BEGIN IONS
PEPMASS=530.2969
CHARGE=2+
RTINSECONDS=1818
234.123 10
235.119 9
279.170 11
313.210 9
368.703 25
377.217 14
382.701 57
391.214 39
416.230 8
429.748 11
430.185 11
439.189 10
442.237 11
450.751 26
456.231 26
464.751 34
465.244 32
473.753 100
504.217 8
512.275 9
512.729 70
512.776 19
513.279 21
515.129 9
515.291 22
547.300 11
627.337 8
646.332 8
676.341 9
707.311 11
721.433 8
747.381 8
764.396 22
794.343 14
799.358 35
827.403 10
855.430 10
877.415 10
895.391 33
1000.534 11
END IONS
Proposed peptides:
1. RRFSPHFL (prob. 99%)
Chemical formula: C50H74N16O10
Calculated monoisotopic mass: 1058.5774 Da
Explained intensity: 30%
Cleavages seen: 5 of 7
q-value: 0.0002
Source protein: Translocon-associated protein subunit beta (SSR2, P43308)
Location: 141-148
Species: Homo sapiens
Precursor neutral mass: 1058.579 Da
Ion assignments: 279.17 is y2, 313.21 is b2, 382.70 is b6-NH3(2+), 391.21 is b6(2+), 416.23 is y3, 456.23 is b7-NH3(2+), 464.75 is b7(2+), 513.28 is y4, 627.34 is b5-NH3, 747.38 is y6, 764.40 is b6-NH3
Probable co-eluting peptide: NFDRSSSTF [z=2] - 707.31 is b6, 794.34 is b7, 799.36 is y7, 895.39 is b8

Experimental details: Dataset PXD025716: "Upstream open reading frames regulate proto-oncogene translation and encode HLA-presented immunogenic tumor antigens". This one is from Homo sapiens. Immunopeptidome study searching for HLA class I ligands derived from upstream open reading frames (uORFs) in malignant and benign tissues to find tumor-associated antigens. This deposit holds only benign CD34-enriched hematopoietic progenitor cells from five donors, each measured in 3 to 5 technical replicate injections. Sample details: material: CD34-enriched hematopoietic progenitor cells from mobilized blood; clinical group: benign (no hematological malignancy); extract: HLA class I peptides (W6/32 immunoaffinity); method: nano-LC-MS/MS, Orbitrap Fusion Lumos, CID, positive. Sample preparation did not include digestion with a protease. Fragmented using CID.